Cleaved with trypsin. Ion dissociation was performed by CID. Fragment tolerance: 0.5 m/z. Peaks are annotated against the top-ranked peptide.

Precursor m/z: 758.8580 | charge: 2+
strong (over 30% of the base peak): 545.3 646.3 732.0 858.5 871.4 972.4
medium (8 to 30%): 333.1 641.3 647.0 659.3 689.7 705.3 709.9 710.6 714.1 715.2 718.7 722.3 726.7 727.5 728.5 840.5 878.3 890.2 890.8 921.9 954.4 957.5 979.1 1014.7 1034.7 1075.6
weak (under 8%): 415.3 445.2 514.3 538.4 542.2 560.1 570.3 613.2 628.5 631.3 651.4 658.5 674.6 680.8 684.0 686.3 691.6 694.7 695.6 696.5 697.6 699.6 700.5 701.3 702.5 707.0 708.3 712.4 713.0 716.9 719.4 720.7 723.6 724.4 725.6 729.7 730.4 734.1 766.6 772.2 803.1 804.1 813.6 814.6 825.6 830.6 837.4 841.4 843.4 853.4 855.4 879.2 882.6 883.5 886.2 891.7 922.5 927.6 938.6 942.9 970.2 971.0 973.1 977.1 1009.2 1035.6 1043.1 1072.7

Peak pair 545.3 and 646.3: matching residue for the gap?
Difference 101.0, in line with threonine (T) (residue mass 101.0).

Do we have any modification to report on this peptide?
No, none.

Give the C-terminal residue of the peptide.
It is arginine (R).

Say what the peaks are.
646.3: y6 | 545.3: y5 | 858.5: y8 | 871.4: b8 | 972.4: b9 | 659.3: b6 | 333.1: y3 | 954.4: b9-H2O | 641.3: b6-H2O | 957.5: y9 | 560.1: b5 | 853.4: b8-H2O | 542.2: b5-H2O | 445.2: b4 | 631.3: a6

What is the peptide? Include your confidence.
1. AEDEDVVLTPDGTR [very high, 98%]

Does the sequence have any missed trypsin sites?
Missed cleavages: none.

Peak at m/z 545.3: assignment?
m/z: 545.3 | Ion: y5 | Description: the last 5 residues (PDGTR), charge 1+